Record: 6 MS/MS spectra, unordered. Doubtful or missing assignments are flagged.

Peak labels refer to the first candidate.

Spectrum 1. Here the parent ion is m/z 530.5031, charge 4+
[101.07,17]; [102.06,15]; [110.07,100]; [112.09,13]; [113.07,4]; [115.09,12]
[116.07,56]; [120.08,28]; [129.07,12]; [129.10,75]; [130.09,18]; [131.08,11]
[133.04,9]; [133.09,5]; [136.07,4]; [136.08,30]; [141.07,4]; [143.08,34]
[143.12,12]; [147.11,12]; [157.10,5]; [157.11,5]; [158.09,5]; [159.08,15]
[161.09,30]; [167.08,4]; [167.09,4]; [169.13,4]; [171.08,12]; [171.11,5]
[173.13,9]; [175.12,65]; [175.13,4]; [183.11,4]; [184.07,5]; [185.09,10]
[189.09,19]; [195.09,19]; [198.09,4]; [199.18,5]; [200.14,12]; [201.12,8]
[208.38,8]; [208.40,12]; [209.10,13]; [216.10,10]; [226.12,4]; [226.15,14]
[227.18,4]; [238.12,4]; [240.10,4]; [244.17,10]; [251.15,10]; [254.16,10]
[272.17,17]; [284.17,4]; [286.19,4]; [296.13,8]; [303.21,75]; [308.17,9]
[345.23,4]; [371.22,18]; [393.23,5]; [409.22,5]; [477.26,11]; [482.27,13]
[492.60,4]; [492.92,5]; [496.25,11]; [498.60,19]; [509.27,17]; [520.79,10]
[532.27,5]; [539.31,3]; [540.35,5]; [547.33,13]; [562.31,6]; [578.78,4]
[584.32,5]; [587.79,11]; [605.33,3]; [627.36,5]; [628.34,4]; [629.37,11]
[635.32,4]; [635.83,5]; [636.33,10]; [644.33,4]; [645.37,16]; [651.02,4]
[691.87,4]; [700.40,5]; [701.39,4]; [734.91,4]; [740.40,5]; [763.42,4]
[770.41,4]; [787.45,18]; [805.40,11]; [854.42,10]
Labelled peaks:
m/z 175.12: y1 +R
m/z 345.23: y3 +GL
m/z 539.31: y5 +GH
m/z 854.42: y8 +NSN
m/z 496.25: y9++ +H
m/z 200.14: b2 +KA
m/z 157.11: y1-H2O
m/z 158.09: y1-NH3
m/z 636.33: y6-NH3
m/z 183.11: b2-NH3
m/z 101.07: immonium Q
m/z 110.07: immonium H
m/z 112.09: immonium R-NH3
Possible sequences: {"KASM[+15.9949]NS[+79.9663]IQVAHNSNGHGLR as its M+2 isotope": "35%", "KAS[+79.9663]M[+15.9949]NSIQVAHNSNGHGLR as its M+2 isotope": "10%", "something unlisted": "55%"}
The site of the modification is ambiguous.

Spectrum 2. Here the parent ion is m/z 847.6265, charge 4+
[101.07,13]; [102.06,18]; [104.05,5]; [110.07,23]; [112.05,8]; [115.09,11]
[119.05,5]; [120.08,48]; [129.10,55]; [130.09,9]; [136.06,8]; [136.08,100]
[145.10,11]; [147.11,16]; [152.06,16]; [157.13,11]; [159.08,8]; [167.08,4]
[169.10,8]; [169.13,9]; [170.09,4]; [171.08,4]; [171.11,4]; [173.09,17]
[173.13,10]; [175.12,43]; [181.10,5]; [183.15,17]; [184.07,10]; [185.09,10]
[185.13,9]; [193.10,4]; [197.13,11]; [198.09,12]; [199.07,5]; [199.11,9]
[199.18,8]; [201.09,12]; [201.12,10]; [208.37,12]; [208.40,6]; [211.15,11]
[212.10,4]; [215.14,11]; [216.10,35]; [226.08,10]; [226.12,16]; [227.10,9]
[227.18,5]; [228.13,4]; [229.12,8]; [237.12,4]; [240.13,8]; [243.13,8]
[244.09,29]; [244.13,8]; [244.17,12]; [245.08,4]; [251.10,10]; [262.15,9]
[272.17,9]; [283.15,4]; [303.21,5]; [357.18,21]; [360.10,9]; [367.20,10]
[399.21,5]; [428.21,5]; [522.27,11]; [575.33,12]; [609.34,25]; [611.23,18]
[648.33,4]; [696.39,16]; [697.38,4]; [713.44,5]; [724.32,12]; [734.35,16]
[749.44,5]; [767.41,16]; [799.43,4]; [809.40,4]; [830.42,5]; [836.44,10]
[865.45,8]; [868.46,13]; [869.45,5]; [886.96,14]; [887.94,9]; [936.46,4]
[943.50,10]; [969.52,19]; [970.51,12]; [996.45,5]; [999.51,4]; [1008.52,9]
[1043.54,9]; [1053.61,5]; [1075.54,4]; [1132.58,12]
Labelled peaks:
m/z 175.12: y1 +R
m/z 262.15: y2 +S
m/z 399.21: y3 +H
m/z 609.34: y5 +PI
m/z 696.39: y6 +S
m/z 767.41: y7 +A
m/z 868.46: y8 +T
m/z 969.52: y9 +T
m/z 1132.58: y10 +Y
m/z 648.33: y11++ +Y
m/z 611.23: b5
m/z 724.32: b6 +I
m/z 996.45: b9 +NTG
m/z 283.15: b3-H3PO4
m/z 357.18: int TASP
m/z 360.10: int DDE
m/z 102.06: immonium E
m/z 104.05: immonium M
m/z 110.07: immonium H
m/z 136.08: immonium Y
Possible sequences: {"RGS[+79.9663]MVINTGYNTNMIDDEYYTTASPIHSR as its M+1 isotope": "98%"}
Mods: phosphorylation on S3
Protein: Uncharacterized protein (NCU01487, Q7RXU5)

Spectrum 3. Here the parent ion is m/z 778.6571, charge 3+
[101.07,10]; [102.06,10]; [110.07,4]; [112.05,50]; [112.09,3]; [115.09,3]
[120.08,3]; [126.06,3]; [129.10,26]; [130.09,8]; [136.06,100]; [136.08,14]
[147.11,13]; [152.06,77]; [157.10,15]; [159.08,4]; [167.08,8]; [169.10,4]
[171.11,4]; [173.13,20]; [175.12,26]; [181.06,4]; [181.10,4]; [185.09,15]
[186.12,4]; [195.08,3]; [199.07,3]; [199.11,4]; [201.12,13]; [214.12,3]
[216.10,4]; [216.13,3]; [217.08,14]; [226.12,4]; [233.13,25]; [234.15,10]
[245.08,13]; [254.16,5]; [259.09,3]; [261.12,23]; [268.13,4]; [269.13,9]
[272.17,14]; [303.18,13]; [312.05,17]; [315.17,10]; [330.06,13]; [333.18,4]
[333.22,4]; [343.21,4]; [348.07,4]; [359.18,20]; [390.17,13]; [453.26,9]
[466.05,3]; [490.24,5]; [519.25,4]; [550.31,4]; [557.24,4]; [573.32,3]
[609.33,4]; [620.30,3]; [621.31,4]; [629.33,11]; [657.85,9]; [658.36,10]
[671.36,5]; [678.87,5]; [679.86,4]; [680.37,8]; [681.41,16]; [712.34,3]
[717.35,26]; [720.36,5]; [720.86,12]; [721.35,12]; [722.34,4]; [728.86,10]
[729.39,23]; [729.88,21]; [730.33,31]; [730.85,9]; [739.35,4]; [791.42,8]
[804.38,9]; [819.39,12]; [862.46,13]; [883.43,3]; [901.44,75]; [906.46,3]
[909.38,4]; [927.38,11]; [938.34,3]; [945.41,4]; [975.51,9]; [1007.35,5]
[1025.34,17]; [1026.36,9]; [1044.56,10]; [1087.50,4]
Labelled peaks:
m/z 175.12: y1 +R
m/z 303.18: y2 +Q
m/z 519.25: y4 +SE
m/z 620.30: y5 +T
m/z 717.35: y6 +P
m/z 359.18: y6++
m/z 804.38: y7 +S
m/z 901.44: y8 +P
m/z 883.43: y8-H2O
m/z 269.13: b2-NH3
m/z 557.24: b5-H2O
m/z 1026.36: b9-NH3
m/z 102.06: a1
m/z 390.17: int PYE
m/z 101.07: immonium Q
m/z 112.09: immonium R-NH3
m/z 136.08: immonium Y
m/z 621.31: y5 isotope
Possible sequences: {"ERSSDETAS[+79.9663]PYEPSPTSEQR as its M+1 isotope": "35%", "ERSSDETASPY[+79.9663]EPSPTSEQR as its M+1 isotope": "20%", "ERSS[+79.9663]DETASPYEPSPTSEQR as its M+1 isotope": "15%", "ERS[+79.9663]SDETASPYEPSPTSEQR as its M+1 isotope": "10%", "something unlisted": "20%"}
The site of the modification is ambiguous.

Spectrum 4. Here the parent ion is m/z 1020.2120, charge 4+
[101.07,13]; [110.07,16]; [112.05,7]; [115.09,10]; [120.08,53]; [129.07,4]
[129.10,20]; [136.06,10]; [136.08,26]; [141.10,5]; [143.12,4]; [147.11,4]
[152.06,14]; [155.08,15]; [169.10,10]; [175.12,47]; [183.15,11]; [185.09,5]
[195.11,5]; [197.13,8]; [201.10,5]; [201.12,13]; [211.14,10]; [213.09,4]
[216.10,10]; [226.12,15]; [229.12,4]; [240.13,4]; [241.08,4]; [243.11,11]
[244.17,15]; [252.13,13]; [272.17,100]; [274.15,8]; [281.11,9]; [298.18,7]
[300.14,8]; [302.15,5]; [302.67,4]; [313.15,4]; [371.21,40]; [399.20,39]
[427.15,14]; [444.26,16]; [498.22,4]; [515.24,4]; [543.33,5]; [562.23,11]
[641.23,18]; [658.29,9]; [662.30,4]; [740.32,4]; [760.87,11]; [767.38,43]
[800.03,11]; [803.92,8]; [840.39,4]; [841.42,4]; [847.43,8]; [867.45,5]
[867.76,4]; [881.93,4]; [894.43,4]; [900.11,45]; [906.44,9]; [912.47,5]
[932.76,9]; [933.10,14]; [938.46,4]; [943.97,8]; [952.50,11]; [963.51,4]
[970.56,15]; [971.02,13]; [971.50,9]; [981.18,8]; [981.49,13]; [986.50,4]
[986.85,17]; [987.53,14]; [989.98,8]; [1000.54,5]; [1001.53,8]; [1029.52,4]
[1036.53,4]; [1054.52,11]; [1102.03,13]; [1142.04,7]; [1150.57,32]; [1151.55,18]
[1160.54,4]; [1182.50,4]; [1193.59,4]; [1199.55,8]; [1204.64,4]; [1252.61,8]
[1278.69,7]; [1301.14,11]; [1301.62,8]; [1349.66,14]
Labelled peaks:
m/z 175.12: y1 +R
m/z 498.22: y3 +RS[+79.9663]
m/z 1199.55: y22++
m/z 800.03: y22+++
m/z 1301.62: y24++ +GF
m/z 932.76: y26+++ +PP
m/z 129.07: b2 +GA
m/z 216.10: b3 +S
m/z 313.15: b4 +P
m/z 515.24: b6 +MA
m/z 662.30: b7 +F
m/z 1182.50: b11
m/z 760.87: y15-H3PO4++
m/z 881.93: y17-H3PO4++
m/z 1102.03: y21-H3PO4++
m/z 1150.57: y22-H3PO4++
m/z 1252.61: y24-H3PO4++
m/z 1301.14: y25-H3PO4++
m/z 1349.66: y26-H3PO4++
m/z 101.07: a2
m/z 226.12: int AGP
m/z 252.13: int PPG
m/z 300.14: int PMA
m/z 302.15: int PGF
m/z 399.20: int PPGF
m/z 562.23: int PMAFD
m/z 110.07: immonium H
m/z 120.08: immonium F
m/z 136.08: immonium Y
Possible sequences: {"GASPMAFDYNQVPPGFPPQSQIEGAQGTQSAGPHERS[+79.9663]R as its M+1 isotope": "25%", "GASPMAFDYNQVPPGFPPQSQIEGAQGTQS[+79.9663]AGPHERSR as its M+1 isotope": "25%", "GASPMAFDYNQVPPGFPPQSQIEGAQGT[+79.9663]QSAGPHERSR as its M+1 isotope": "15%", "something unlisted": "35%"}
The site of the modification is ambiguous.

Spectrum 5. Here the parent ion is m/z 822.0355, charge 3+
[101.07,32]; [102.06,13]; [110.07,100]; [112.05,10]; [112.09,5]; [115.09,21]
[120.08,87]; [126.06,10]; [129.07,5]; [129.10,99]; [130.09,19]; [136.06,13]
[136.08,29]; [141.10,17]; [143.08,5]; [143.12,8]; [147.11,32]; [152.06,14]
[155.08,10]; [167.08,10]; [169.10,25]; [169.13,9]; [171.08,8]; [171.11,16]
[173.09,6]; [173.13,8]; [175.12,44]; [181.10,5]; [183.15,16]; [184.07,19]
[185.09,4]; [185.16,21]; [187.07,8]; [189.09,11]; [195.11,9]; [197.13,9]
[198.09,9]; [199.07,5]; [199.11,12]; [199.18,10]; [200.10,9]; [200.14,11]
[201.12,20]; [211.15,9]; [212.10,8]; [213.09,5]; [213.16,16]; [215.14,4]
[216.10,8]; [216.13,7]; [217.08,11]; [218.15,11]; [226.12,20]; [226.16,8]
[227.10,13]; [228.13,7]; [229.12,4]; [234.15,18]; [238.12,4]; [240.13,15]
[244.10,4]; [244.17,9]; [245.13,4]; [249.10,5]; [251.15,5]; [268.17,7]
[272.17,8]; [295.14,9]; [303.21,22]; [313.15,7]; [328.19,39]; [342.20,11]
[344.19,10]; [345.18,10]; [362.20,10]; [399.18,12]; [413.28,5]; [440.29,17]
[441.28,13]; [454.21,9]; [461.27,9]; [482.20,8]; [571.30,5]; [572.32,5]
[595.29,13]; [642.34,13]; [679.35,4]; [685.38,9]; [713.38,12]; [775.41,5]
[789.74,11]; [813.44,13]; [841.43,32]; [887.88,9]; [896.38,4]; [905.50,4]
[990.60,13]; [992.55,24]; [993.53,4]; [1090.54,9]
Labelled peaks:
m/z 147.11: y1 +K
m/z 234.15: y2 +S
m/z 362.20: y3 +Q
m/z 461.27: y4 +V
m/z 905.50: y8
m/z 217.08: b2 +SE
m/z 482.20: b4 +QH
m/z 595.29: b5 +L
m/z 129.10: y1-H2O
m/z 130.09: y1-NH3
m/z 216.13: y2-H2O
m/z 344.19: y3-H2O
m/z 345.18: y3-NH3
m/z 173.09: y3-NH3++
m/z 1090.54: y10-NH3
m/z 199.07: b2-H2O
m/z 896.38: b15-H3PO4++
m/z 189.09: a2
m/z 454.21: a4
m/z 101.07: immonium Q
m/z 102.06: immonium E
m/z 110.07: immonium H
m/z 120.08: immonium F
m/z 136.08: immonium Y
Possible sequences: {"SEQHLS[+79.9663]YFHFDSTETLVQSK as its M+1 isotope": "45%", "SEQHLSY[+79.9663]FHFDSTETLVQSK as its M+1 isotope": "30%", "SEQHLSYFHFDS[+79.9663]TETLVQSK as its M+1 isotope": "15%"}
The site of the modification is ambiguous.
Protein: Uncharacterized protein (NCU08134, Q7S4J7)

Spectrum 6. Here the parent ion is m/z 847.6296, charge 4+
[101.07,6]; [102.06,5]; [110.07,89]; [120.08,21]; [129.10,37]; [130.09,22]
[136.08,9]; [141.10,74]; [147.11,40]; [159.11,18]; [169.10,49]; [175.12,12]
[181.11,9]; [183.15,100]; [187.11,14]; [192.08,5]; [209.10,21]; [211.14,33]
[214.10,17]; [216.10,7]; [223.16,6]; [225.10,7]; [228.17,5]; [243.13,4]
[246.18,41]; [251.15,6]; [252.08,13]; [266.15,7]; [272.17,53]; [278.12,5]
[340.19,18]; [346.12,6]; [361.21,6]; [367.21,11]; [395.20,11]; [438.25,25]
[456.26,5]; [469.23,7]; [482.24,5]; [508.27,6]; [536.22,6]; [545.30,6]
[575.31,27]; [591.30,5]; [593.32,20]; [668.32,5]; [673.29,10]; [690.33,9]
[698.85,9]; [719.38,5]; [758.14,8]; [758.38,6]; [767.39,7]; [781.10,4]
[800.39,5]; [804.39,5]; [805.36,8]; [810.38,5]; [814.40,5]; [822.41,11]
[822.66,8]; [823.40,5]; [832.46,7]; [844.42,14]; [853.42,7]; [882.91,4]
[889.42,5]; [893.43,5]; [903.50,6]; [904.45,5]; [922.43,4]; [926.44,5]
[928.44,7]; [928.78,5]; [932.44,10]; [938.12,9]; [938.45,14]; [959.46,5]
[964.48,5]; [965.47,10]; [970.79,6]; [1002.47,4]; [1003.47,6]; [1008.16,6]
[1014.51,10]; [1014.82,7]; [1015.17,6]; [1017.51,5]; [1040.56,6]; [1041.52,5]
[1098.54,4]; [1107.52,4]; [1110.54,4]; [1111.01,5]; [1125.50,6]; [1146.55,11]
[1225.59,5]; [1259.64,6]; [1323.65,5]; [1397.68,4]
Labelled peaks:
m/z 175.12: y1 +R
m/z 272.17: y2 +P
m/z 536.22: y4 +PS[+79.9663]
m/z 673.29: y5 +H
m/z 225.10: y5+++
m/z 1107.52: y19++
m/z 169.10: b2 +PA
m/z 266.15: b3 +P
m/z 438.25: y4-H3PO4
m/z 575.31: y5-H3PO4
m/z 690.33: y6-H3PO4
m/z 805.36: y7-H3PO4
m/z 1017.51: y9-H3PO4
m/z 1146.55: y10-H3PO4
m/z 1259.64: y11-H3PO4
m/z 698.85: y12-H3PO4++
m/z 767.39: y13-H3PO4++
m/z 844.42: y15-H3PO4++
m/z 141.10: a2
m/z 340.19: int PIE
m/z 469.23: int PIEE
m/z 101.07: immonium Q
m/z 102.06: immonium E
m/z 110.07: immonium H
Possible sequences: {"PAPIEEGSNT[+79.9663]PGRQSPGHHIELVDDHPS[+79.9663]PR as its M+1 isotope": "50%", "PAPIEEGSNTPGRQS[+79.9663]PGHHIELVDDHPS[+79.9663]PR as its M+1 isotope": "30%", "PAPIEEGS[+79.9663]NTPGRQSPGHHIELVDDHPS[+79.9663]PR as its M+1 isotope": "20%"}
The site of the modification is ambiguous.
Protein: Protein phosphatase PP1 regulatory subunit sds22 (NCU08385, Q7SD66)

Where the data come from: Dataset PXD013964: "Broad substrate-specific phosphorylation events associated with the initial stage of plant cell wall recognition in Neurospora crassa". Source organism: Neurospora crassa. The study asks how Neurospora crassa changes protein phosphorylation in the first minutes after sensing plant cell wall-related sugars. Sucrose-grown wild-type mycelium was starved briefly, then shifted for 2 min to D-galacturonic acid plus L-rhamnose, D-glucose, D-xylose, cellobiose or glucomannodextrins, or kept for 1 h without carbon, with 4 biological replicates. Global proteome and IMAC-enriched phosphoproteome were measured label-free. The enzyme used for digestion was trypsin. Source instrument: Q Exactive.